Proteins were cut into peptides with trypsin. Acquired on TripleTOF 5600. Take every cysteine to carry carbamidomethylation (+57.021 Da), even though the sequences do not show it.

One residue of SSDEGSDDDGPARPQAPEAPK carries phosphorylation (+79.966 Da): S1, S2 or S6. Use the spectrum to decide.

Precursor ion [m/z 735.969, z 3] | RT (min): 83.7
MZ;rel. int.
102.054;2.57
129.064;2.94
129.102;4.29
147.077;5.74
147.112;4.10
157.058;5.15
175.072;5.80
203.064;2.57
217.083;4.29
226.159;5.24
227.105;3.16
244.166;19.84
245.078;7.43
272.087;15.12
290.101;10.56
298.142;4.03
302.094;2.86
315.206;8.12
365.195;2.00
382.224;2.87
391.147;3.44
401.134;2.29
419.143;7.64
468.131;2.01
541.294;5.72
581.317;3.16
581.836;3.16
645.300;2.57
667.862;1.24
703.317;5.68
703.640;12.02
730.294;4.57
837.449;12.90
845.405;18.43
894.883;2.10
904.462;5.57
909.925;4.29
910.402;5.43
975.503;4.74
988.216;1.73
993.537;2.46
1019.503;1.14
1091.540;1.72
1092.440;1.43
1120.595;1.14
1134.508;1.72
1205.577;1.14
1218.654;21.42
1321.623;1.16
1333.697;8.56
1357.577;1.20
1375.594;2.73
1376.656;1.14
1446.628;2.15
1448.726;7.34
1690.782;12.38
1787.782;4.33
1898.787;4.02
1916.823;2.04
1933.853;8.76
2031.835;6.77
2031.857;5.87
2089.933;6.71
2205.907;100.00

S6 is the site: SSDEGS(+79.97)DDDGPARPQAPEAPK. Checked against b3 at 290.101, b4 at 419.143 and y19 at 2031.835: S6 fits, no fit for S2. The assignment to S6 agrees with b3 at 290.101, b4 at 419.143 and y19 at 2031.835, while the assignment to S1 does not.

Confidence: 0.99
Annotation: 129.10: y1-H2O; 147.08: a2; 147.11: y1; 157.06: b2-H2O; 175.07: b2; 217.08: internal DE-CO; 227.11: internal PE; 244.17: y2; 245.08: internal DE; 272.09: b3-H2O; 290.10: b3; 298.14: internal APE; 315.21: y3; 382.22: internal RPQ; 391.15: a4; 401.13: b4-H2O; 419.14: b4; 541.29: y5; 581.32: y11^2; 703.32: prec-H3PO4^3; 730.29: prec-NH3^3; 837.45: y8; 845.41: y17-H3PO4^2; 909.93: y18-H3PO4^2; 993.54: y9; 1218.65: y12; 1333.70: y13; 1448.73: y14; 1787.78: y17; 1898.79: y18-H2O; 1916.82: y18; 1933.85: y19-H3PO4; 2031.84: y19; 2205.91: prec